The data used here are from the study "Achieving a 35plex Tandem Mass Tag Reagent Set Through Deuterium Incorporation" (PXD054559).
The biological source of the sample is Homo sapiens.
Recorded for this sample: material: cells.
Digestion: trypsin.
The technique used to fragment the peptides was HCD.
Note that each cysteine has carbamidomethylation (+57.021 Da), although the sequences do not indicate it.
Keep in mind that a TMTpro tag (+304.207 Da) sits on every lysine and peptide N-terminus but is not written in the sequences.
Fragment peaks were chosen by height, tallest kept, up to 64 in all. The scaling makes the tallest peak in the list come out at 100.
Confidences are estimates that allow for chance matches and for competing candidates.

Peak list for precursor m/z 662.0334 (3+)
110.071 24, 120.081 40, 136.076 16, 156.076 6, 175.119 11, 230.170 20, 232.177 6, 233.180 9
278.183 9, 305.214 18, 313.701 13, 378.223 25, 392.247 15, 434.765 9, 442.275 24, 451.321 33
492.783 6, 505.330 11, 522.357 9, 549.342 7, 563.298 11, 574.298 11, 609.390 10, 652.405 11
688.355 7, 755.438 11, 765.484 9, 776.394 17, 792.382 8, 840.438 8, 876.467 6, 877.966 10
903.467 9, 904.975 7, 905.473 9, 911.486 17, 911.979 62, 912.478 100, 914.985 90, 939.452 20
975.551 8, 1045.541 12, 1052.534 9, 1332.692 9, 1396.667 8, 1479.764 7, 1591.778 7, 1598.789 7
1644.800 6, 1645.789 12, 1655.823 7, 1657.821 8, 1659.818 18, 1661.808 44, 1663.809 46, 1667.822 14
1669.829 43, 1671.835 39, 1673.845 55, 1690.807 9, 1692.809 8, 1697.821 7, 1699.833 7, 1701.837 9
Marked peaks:
120.081 → Imm-F
305.214 → intact tag
392.247 → b1+
451.321 → y1+
505.330 → b2+
522.357 → y2+
609.390 → y3+
652.405 → b3+
1045.541 → y7+
1332.692 → y10+
1479.764 → y11+
Matches:
1. SLFSSIGEVESAK with a sodium ion in place of a proton (+21.982 Da) (unlocalised) (tentative)